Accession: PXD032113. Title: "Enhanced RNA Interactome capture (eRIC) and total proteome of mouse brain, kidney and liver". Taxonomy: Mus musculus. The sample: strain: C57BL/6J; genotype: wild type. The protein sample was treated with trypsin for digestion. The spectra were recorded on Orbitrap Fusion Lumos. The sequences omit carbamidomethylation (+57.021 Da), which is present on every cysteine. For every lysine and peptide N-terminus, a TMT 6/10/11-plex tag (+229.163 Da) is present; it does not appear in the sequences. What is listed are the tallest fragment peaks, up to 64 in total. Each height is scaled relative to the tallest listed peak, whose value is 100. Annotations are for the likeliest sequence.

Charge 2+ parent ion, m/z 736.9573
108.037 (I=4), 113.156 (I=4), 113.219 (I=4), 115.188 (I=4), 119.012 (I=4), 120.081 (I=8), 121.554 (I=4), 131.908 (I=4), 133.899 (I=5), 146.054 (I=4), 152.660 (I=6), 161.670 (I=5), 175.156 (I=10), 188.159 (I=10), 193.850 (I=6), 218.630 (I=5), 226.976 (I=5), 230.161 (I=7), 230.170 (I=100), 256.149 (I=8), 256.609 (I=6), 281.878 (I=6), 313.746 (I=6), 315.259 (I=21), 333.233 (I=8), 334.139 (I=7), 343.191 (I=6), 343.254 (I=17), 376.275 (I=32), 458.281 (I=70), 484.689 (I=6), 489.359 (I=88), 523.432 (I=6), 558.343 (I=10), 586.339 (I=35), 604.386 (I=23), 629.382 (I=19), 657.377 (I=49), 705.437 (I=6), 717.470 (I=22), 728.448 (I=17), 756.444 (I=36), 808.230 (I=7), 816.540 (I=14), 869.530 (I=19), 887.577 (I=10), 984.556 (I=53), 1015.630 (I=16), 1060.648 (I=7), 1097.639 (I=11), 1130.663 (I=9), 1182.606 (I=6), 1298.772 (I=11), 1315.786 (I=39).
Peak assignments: 376.275 y1 | 489.359 y2 | 604.386 y3 | 717.470 y4 | 816.540 y5 | 887.577 y6 | 1015.630 y7 | 1130.663 y8 | 343.254 b1 | 458.281 b2 | 586.339 b3 | 657.377 b4 | 756.444 b5 | 869.530 b6 | 984.556 b7 | 1097.639 b8 | 315.259 a1 | 558.343 a3 | 629.382 a4 | 728.448 precursor-NH3²⁺ | 230.170 intact tag
Sequence: LDQAVLDLK - 99%
Elemental formula: C61[13C]8H119N13[15N]2O19
Mass error: -1.0 ppm
Explained intensity: 74%
Backbone bonds with an ion: 8 of 8
Order not shown by the fragments: none